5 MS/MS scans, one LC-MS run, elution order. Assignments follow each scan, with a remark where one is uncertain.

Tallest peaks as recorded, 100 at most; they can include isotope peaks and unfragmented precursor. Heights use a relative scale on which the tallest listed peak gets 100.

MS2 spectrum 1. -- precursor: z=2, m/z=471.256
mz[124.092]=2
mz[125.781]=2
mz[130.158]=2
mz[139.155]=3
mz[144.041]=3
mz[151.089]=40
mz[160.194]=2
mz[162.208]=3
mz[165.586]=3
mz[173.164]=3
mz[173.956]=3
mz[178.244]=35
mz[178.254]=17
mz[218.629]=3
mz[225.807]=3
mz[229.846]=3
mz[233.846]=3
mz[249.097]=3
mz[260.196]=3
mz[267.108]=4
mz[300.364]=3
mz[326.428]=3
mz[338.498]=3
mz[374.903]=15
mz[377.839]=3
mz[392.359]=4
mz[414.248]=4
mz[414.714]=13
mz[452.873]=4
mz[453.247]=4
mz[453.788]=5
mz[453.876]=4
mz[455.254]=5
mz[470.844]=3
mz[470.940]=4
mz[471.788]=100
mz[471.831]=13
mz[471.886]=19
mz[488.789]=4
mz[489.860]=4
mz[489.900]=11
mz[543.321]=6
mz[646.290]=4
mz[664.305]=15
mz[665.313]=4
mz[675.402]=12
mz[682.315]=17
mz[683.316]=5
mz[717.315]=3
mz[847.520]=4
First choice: no peptide assigned

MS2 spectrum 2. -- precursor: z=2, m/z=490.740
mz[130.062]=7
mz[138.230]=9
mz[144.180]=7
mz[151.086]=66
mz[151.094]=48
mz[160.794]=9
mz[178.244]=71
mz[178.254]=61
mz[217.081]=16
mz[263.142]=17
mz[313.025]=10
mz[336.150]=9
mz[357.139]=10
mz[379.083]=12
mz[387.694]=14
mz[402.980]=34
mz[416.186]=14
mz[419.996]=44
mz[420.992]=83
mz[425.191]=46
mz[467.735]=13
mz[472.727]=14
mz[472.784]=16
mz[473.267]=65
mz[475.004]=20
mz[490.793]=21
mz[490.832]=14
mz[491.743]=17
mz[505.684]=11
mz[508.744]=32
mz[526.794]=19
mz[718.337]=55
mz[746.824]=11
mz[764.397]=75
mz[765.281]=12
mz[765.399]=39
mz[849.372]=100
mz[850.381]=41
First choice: no reliable match

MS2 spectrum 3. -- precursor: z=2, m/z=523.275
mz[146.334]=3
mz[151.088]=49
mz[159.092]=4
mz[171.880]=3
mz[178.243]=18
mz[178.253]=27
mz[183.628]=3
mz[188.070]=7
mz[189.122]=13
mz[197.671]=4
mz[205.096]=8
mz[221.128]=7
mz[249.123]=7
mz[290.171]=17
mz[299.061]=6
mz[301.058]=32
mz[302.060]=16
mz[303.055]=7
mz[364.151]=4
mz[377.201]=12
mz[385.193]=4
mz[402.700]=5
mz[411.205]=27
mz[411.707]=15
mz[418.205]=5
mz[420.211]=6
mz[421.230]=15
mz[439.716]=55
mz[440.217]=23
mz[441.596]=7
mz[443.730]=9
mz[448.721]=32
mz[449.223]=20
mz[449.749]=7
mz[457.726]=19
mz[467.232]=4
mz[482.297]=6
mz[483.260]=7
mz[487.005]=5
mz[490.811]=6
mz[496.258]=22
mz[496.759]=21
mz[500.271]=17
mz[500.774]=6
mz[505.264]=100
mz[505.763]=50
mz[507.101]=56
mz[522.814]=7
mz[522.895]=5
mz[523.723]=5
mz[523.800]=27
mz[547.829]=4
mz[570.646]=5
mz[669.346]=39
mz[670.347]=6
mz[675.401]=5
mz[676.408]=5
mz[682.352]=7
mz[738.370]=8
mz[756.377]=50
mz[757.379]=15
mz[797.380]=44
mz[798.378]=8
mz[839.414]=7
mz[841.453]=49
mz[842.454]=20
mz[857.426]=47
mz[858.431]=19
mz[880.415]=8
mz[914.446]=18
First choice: APRGTWSTGL
Match confidence: 95%
Lower-ranked matches: none
Modifications: none | Chemical formula: C46H72N14O14 | Calculated monoisotopic mass: 1044.5352 Da | Intensity explained: 32% | From protein: Polyglutamine-binding protein 1 (PQBP1, O60828) | Taxon: Homo sapiens
Peak labels: [(151.09, "b2-H2O"), (159.09, "Imm-W"), (189.12, "y2"), (290.17, "y3"), (377.20, "y4"), (420.21, "b8-H2O++"), (448.72, "b9-H2O++"), (449.22, "b9-H2O++ iso1"), (457.73, "b9++"), (669.35, "b6"), (670.35, "b6 iso1"), (738.37, "b7-H2O"), (756.38, "b7"), (757.38, "b7 iso1"), (839.41, "b8-H2O"), (857.43, "b8"), (858.43, "b8 iso1"), (914.45, "b9")]
Further peaks fit a co-eluting peptide: TFDASRTTF, 2+, precursor 523.25. Ions: b2 249.12, b3 364.15, y6 682.35, y7 797.38, b8 880.42

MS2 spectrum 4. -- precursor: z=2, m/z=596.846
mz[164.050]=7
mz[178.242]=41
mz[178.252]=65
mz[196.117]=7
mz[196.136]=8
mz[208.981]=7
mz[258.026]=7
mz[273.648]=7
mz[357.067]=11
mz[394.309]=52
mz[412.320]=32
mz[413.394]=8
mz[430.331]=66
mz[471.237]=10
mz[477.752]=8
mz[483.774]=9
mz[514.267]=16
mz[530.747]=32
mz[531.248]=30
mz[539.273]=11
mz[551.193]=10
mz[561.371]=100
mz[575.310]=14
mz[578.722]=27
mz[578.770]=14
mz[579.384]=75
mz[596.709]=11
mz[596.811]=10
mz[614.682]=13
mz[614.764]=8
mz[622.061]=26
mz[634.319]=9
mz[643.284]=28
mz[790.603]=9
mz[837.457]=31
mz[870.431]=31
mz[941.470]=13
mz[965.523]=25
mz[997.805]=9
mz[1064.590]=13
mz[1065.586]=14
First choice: none found

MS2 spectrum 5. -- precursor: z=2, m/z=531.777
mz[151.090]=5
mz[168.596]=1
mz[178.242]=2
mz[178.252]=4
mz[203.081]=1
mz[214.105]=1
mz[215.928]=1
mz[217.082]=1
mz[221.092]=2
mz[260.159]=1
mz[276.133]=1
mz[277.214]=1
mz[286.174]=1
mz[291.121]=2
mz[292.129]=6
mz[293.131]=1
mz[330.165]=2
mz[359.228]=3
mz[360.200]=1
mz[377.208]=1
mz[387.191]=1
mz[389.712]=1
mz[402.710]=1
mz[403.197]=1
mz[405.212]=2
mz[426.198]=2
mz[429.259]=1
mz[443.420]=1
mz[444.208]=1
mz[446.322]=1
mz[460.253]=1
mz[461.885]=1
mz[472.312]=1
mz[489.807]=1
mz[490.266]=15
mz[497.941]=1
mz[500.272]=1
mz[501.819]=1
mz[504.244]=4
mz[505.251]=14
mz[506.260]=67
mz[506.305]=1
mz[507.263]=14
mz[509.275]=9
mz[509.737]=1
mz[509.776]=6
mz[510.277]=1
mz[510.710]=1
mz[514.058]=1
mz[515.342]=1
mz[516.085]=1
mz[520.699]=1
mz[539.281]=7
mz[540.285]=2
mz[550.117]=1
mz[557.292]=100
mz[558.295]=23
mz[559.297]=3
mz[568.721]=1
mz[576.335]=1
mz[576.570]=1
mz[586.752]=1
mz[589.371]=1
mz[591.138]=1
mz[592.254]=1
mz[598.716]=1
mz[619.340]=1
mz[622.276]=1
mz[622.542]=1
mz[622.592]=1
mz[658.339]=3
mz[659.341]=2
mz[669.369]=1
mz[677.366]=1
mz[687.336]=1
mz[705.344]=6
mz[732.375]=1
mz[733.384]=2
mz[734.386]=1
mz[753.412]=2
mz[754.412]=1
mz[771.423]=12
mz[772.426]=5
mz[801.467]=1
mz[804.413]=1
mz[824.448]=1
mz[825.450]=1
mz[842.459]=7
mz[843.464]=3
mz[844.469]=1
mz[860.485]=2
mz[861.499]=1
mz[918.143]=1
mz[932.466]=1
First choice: QYLTGGLVDP
Match confidence: 90%
Lower-ranked matches: none
Modifications: none | Chemical formula: C48H75N11O16 | Calculated monoisotopic mass: 1061.5393 Da | Intensity explained: 68% | From protein: Desmoplakin (DSP, P15924) | Taxon: Homo sapiens
Peak labels: [(292.13, "b2"), (293.13, "b2 iso1"), (330.17, "y3"), (405.21, "b3"), (500.27, "y5"), (506.26, "b4"), (507.26, "b4 iso1"), (539.28, "y6-H2O"), (540.29, "y6-H2O iso1"), (557.29, "y6"), (558.30, "y6 iso1"), (559.30, "y6 iso2"), (658.34, "y7"), (659.34, "y7 iso1"), (733.38, "b7"), (734.39, "b7 iso1"), (753.41, "y8-H2O"), (754.41, "y8-H2O iso1"), (771.42, "y8"), (772.43, "y8 iso1")]

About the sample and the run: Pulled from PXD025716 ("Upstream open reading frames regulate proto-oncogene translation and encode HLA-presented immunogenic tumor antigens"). The sample was prepared from Homo sapiens. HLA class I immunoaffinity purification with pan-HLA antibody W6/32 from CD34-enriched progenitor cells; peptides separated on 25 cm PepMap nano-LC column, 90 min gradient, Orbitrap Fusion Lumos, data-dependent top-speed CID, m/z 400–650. Experimental condition: material: CD34-enriched hematopoietic progenitor cells from mobilized blood; clinical group: benign (no hematological malignancy); extract: HLA class I peptides (W6/32 immunoaffinity); method: nano-LC-MS/MS, Orbitrap Fusion Lumos, CID, positive. The spectra come from peptides that were not subjected to protease digestion. The peptide ions were fragmented by CID.